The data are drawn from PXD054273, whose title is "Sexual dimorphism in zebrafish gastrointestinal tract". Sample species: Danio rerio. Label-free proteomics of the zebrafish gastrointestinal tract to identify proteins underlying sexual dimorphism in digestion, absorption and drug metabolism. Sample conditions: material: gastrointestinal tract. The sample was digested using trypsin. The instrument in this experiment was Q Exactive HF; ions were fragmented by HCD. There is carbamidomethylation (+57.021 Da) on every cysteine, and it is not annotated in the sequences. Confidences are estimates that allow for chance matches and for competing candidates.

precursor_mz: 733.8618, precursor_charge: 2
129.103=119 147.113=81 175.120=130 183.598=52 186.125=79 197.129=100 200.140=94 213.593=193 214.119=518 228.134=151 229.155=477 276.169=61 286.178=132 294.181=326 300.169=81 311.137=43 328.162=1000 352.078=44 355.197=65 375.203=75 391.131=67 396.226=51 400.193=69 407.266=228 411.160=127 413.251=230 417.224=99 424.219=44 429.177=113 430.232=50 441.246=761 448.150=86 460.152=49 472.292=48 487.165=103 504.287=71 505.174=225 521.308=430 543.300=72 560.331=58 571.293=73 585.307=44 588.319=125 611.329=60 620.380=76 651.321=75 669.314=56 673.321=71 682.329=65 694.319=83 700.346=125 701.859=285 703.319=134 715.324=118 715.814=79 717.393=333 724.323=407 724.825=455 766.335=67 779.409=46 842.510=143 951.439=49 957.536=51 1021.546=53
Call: SGTEAELKDM(ox)ITR
P(correct): 90%
Mods: oxidation on M10 | Molecular formula: C59H103N17O24S | Monoisotopic mass: 1465.7083 Da | Cleavages seen: 5 of 12 | Source protein: Alpha-amylase (amy2al2, Q6DHR7) | Protein positions: 88-100 | Precursor neutral mass: 1465.709 Da | Order not fixed by the main ion series: S1-A5, E6-L7, D9-I11
Peaks accounted for:
ion	m/z
y1	175.120
y5	651.321
b8-NH3++	400.193
y2	276.169
y8	1021.546
y4-CH4SO	472.292
y6	779.409